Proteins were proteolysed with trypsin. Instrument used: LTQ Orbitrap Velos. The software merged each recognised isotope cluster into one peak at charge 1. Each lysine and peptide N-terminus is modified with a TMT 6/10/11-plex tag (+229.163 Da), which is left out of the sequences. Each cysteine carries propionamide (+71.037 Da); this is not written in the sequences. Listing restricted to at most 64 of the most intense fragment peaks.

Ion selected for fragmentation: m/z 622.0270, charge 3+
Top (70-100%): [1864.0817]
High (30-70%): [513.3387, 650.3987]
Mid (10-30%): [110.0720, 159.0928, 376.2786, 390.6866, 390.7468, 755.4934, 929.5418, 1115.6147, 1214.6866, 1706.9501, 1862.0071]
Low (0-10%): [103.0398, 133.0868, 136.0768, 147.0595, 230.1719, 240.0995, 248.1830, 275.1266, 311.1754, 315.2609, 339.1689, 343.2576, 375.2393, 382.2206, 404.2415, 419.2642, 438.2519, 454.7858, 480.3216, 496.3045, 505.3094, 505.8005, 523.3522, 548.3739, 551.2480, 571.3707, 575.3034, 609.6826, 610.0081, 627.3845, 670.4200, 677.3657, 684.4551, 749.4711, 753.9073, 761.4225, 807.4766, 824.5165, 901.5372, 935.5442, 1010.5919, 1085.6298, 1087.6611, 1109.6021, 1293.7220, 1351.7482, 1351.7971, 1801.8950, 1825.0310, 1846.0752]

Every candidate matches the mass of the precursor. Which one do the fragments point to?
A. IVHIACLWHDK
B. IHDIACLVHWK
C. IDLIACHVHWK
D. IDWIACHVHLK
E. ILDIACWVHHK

Choice E, ILDIACWVHHK.

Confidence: 0.99
Labelled peaks:
immonium H: 110.0720
immonium W: 159.0928
intact tag: 230.1719
internal-HH: 275.1266
a1: 315.2609
b1: 343.2576
y4^2: 375.2393
y1: 376.2786
y2: 513.3387
b3: 571.3707
y3: 650.3987
b4: 684.4551
y4: 749.4711
b5: 755.4934
y10^2: 761.4225
b6: 929.5418
y5: 935.5442
y6: 1109.6021
b7: 1115.6147
b8: 1214.6866
y8: 1293.7220
b9: 1351.7482
precursor: 1864.0817